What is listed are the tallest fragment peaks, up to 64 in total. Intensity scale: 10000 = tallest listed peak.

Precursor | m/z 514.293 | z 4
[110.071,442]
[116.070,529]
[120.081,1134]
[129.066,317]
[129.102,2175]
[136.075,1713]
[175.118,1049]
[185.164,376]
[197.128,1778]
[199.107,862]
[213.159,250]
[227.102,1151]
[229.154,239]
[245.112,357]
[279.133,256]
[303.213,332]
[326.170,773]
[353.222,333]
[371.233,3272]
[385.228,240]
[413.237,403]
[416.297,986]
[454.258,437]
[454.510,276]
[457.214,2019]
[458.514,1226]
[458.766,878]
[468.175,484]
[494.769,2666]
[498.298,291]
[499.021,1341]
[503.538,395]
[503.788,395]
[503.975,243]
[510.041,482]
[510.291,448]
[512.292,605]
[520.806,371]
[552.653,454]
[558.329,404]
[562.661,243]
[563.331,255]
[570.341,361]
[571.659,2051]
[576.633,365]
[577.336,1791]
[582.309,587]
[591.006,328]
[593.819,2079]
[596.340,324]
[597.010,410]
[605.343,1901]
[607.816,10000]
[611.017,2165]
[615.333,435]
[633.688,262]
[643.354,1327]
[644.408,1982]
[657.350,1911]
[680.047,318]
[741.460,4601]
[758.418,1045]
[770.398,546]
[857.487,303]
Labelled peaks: Y immonium (136.075); y1 (175.118); internal VL-28 (185.164); internal VP (197.128); internal PE-28 (199.107); internal VL (213.159); internal PE (227.102); y2 (303.213); internal PEV (326.170); y6^2 (371.233); b7^2 (413.237); y3 (416.297); b4 (457.214); b8^2 (494.769); y14^3 (571.659); b10^2 (607.816); y5 (644.408); b11^2 (657.350); y6 (741.460); b13^2 (770.398)
Assignment: RGQDVRLYPEVPEVLKR
Posterior probability: 0.99
Other contenders: none close
Mods: none
Molecular formula: C91H152N28O26
Share of listed intensity explained: 57%
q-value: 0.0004
From protein: Magnesium-dependent phosphatase 1 (MDP1, Q86V88)
Residues: 41-57
Species: Homo sapiens
Precursor neutral mass: 2053.143 Da

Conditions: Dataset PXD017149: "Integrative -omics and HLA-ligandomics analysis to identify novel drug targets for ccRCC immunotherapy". This one is from Homo sapiens. HLA class I (W6/32) and class II (Tü39, L243) peptide complexes immunoaffinity purified from tissue; peptides analysed by reversed-phase nanoLC-MS/MS on LTQ Orbitrap, five technical replicates per sample; Proteome Discoverer search, unspecific cleavage, 5% FDR. Sample details: material: tumor tissue; clinical group: clear cell renal cell carcinoma; extract: HLA class II peptides (Tü39 and L243 immunoprecipitation). Prep note: protease digestion skipped. Fragmentation by HCD; spectra measured on LTQ Orbitrap.